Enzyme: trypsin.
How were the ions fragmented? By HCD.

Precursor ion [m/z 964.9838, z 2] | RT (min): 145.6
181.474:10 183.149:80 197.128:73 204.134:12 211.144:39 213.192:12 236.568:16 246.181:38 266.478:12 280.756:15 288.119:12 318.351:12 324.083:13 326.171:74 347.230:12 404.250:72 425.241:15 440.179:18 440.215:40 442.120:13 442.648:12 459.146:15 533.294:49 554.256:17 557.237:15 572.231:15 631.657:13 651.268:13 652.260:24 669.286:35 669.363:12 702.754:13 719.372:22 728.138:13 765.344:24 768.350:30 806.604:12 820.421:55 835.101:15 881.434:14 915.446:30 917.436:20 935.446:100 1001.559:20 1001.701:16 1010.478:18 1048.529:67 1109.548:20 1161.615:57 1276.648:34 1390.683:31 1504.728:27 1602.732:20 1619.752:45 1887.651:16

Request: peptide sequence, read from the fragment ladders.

Neutral precursor mass: 1927.953 Da, from m/z 964.9838 at charge 2+.

y series (read from the C-terminus; start 19.018, water plus a proton):
y2 246.181: +227.163 = a gap (could be K + V, in either order)
y3 347.230: +101.049 = T
y4 404.250: +57.020 = G
y5 533.294: +129.044 = E
y6 719.372: +186.078 = W
y7 820.421: +101.049 = T
y8 935.446: +115.025 = D
y9 1048.529: +113.083 = L/I
y10 1161.615: +113.086 = L/I
y11 1276.648: +115.033 = D
y12 1390.683: +114.035 = N
y13 1504.728: +114.045 = N
y14 1619.752: +115.024 = D
Whole peptide (MH+) minus the last y ion: 309.21 = a gap, not read here

b series from the N-terminal end, starting value H+ (1.007):
b2 197.128: +196.121 = a gap (could be P + V, in either order)
b4 425.241: +228.113 = a gap (could be D + L/I, or E + V, or M + P, in either order)
b(n) 768.350: +343.109 = a gap, not read here
b(n) 881.434: +113.084 = L/I
b(n) 1109.548: +228.114 = a gap (could be D + L/I, or E + V, in either order)

From b 197.128, y 1619.752 and the neutral mass: 113.09 = L/I

Combined: (196.121 Da)LDNNDLLDTWEGT(227.163 Da). These steps give only the mass of each gap. Leu and Ile weigh the same, so both are written L.

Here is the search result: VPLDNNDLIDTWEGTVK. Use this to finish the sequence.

Gap 196.121 -> VP (196.121)
Gap 227.163 -> VK (227.163)
The peptide's calculated mass is 1927.953 Da.

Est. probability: 0.99
Identified fragments:
ion	m/z
y8	935.446
int. PL-CO	183.149
int. PLD	326.171
b2	197.128
y4	404.250
y9	1048.529
y10	1161.615
y7	820.421
y5	533.294
y14	1619.752
int. PLDN	440.215
int. PL	211.144
y2	246.181
int. PLDNND	669.286
y11	1276.648
y12	1390.683
b7	768.350
y16²⁺	915.446
y13	1504.728
y6	719.372
b10	1109.548
y8-H2O	917.436
y14-NH3	1602.732
int. PLDNN	554.256
b4	425.241
int. DNND	459.146
b8	881.434
int. EGT	288.119
y3	347.230